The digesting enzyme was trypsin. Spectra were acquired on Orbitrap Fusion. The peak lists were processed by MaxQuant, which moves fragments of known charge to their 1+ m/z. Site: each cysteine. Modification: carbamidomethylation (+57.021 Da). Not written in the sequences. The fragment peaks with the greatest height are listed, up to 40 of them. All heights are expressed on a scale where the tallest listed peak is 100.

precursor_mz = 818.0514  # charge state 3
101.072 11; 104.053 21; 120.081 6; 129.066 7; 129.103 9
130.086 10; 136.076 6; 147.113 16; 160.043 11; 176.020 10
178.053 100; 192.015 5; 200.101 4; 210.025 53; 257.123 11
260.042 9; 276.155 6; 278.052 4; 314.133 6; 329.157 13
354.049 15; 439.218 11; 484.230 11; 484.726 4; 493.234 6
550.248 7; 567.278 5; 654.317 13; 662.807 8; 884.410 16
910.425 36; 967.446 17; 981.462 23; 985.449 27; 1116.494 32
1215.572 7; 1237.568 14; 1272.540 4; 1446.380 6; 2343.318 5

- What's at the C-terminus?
  That is lysine (K).

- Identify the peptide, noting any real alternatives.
  RGDPLDTETMVGAQASQQQYEK
Confidence in the match: 0.99
Lower-ranked matches: none found

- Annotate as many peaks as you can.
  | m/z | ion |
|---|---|
| 101.072 | Imm-Q |
| 104.053 | Imm-M |
| 129.066 | int(GA) |
| 129.103 | y1-H2O |
| 130.086 | y1-NH3 |
| 136.076 | Imm-Y |
| 147.113 | y1 |
| 200.101 | int(AQ) |
| 257.123 | int(QQ) |
| 276.155 | y2 |
| 329.157 | b3 |
| 439.218 | y3 |
| 484.230 | b9-H2O++ |
| 484.726 | b9-NH3++ |
| 493.234 | b9++ |
| 550.248 | y4-NH3 |
| 567.278 | y4 |
| 654.317 | b6 |
| 884.410 | b8 |
| 910.425 | y7 |
| 967.446 | b9-H2O |
| 981.462 | y8 |
| 985.449 | b9 |
| 1116.494 | b10 |
| 1215.572 | b11 |
| 1237.568 | y11 |

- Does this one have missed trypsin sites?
  1 missed, following R1.

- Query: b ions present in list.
  b3, b6, b8, b9, b10 and b11.

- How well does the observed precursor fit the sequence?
  From the calculated m/z, 818.0518, an error of -0.5 ppm follows.

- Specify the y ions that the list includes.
  y1, y2, y3, y4, y7, y8 and y11.